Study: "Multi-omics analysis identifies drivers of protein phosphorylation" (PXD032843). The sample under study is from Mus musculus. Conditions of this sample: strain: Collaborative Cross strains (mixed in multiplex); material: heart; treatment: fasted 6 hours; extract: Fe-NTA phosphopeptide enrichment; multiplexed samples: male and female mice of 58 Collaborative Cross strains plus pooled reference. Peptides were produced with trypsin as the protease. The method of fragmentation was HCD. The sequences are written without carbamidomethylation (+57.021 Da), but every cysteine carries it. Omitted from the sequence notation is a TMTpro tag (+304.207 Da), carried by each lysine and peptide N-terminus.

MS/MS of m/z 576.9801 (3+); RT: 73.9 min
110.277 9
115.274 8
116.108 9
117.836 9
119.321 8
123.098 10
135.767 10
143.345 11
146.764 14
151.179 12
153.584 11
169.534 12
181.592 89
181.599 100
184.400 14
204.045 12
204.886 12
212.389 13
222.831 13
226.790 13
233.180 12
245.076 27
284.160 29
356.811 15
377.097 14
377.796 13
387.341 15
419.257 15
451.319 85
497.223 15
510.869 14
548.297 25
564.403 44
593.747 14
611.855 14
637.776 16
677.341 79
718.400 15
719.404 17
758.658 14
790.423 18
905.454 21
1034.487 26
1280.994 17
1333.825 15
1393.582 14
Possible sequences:
1. NEEIDEMIK: 0.99
Modifications: only the fixed ones; Chemical formula: C62[13C]14H127N13[15N]4O25S; Precursor mass error: -4.4 ppm; Bond coverage: 8 of 8; From protein: Myosin regulatory light chain 2, ventricular/cardiac muscle isoform (Myl2, P51667); Location: 63-71; Observed mass: 1727.918 Da; Residues whose order the peaks leave open: none
Marked peaks: 419.257 = b1; 451.319 = y1; 548.297 = b2; 564.403 = y2; 677.341 = b3; 790.423 = b4; 905.454 = b5; 1034.487 = b6